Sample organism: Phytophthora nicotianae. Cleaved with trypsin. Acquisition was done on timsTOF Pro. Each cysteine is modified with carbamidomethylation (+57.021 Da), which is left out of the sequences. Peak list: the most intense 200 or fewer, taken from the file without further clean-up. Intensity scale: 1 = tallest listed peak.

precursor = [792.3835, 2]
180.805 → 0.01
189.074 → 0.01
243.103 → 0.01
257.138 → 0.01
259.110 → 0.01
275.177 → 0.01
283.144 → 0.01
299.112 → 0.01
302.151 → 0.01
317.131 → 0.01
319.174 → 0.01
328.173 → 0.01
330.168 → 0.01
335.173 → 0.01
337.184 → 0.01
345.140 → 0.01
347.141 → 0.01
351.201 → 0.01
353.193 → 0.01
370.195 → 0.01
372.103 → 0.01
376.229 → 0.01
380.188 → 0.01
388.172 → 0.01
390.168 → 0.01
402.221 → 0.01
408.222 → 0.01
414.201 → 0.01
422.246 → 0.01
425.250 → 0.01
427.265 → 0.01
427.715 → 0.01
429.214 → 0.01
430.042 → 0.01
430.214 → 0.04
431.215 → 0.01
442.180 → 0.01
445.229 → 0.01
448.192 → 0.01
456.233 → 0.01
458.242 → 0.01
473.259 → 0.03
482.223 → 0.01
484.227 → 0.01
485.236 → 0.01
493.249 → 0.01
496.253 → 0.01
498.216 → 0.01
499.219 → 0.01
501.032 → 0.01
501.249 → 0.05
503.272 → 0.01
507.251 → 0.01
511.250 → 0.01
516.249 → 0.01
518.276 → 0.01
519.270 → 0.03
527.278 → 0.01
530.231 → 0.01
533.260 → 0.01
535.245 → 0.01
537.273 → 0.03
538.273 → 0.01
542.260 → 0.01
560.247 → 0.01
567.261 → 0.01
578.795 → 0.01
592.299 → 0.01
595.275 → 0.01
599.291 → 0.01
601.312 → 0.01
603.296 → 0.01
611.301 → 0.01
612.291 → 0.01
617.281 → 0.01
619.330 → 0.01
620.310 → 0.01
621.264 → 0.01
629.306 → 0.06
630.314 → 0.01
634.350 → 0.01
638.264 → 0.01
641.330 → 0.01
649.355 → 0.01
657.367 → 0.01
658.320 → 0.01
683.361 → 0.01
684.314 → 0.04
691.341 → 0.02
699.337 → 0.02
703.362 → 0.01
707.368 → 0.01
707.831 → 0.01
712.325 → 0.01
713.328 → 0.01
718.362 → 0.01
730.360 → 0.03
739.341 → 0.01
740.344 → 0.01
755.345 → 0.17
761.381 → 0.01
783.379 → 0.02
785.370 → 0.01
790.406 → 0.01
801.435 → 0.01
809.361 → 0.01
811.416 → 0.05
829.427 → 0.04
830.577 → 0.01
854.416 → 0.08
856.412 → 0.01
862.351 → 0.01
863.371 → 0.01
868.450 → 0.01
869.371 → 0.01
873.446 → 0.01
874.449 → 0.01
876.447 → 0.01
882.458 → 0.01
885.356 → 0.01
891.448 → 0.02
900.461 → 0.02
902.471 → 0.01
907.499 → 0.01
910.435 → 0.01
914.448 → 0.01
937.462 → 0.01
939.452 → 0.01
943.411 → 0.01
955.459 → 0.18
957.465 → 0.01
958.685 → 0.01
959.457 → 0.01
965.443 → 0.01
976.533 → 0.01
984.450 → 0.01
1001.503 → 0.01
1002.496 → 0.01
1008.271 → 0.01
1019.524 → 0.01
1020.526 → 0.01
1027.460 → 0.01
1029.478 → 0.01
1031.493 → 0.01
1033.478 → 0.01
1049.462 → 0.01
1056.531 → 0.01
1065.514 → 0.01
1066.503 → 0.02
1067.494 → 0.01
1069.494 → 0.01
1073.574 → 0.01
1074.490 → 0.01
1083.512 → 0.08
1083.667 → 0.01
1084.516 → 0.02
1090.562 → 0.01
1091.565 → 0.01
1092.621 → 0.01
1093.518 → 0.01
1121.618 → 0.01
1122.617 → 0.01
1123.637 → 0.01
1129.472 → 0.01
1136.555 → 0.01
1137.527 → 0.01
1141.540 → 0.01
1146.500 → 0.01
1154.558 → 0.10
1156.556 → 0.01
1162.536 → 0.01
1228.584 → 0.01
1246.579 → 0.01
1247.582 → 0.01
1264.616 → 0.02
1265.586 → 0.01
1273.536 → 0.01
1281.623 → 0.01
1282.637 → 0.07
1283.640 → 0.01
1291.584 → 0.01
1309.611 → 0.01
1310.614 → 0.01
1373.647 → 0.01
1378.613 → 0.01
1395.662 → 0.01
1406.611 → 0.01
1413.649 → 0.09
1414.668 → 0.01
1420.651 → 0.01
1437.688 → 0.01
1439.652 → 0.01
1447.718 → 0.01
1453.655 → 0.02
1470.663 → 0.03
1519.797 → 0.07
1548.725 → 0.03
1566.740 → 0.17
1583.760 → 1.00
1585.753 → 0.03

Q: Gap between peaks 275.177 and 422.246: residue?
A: Gap of 147.069 observed, consistent with residue mass 147.068 for phenylalanine (F).

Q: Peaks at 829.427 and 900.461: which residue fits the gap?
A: The distance between the peaks is 71.034, which fits the residue mass of alanine (A), 71.037.

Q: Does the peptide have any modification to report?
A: Yes (oxidation on M10).

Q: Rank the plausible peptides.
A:
  LGMQAQTVAM[Oxidation]DFQK	99%

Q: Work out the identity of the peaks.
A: y2 at 275.177, y3 at 422.246, y4 at 537.273, y5 at 684.314, y6 at 755.345, y7 at 854.416, y7++ at 427.715, y8 at 955.459, y9 at 1083.512, y9++ at 542.260, y10 at 1154.558, y11 at 1282.637, y12 at 1413.649, y13 at 1470.663, b3 at 302.151, b4 at 430.214, b5 at 501.249, b6 at 629.306, b7 at 730.360, b8 at 829.427, b9 at 900.461, b11 at 1162.536, b12 at 1309.611, y5-CH4SO at 620.310, y6-CH4SO at 691.341, y8-H2O at 937.462, y9-CH4SO at 1019.524, y9-H2O at 1065.514, y9-NH3 at 1066.503, y9-H2O++ at 533.260, y10-CH4SO at 1090.562, y10-H2O at 1136.555, y10-NH3 at 1137.527, y11-H2O at 1264.616, y11-NH3 at 1265.586, y12-H2O at 1395.662, y13-NH3 at 1453.655, b5-NH3 at 484.227, b6-H2O at 611.301, b6-NH3 at 612.291, b8-H2O at 811.416, b9-H2O at 882.458, b10-H2O at 1029.478, b12-H2O at 1291.584, b13-NH3 at 1420.651, a4 at 402.221, a5 at 473.259, a6 at 601.312, a8 at 801.435, precursor-H2O++ at 783.379, precursor at 1583.760, internal GMQ at 317.131, internal QAQT at 429.214, b4 13C at 431.215, y4 13C at 538.273, b6 13C at 630.314, y9-CH4SO 13C at 1020.526, y9 13C at 1084.516, y10-CH4SO 13C at 1091.565, y11 13C at 1283.640, b12 13C at 1310.614

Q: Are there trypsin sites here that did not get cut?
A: None.

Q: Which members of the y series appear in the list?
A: y2, y3, y4, y5, y6, y7, y8, y9, y10, y11, y12 and y13.

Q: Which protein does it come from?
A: Proteasome subunit beta (L914_12222, W2KWS1), residues 28 to 41 (not unique: other genes encoding it, 5).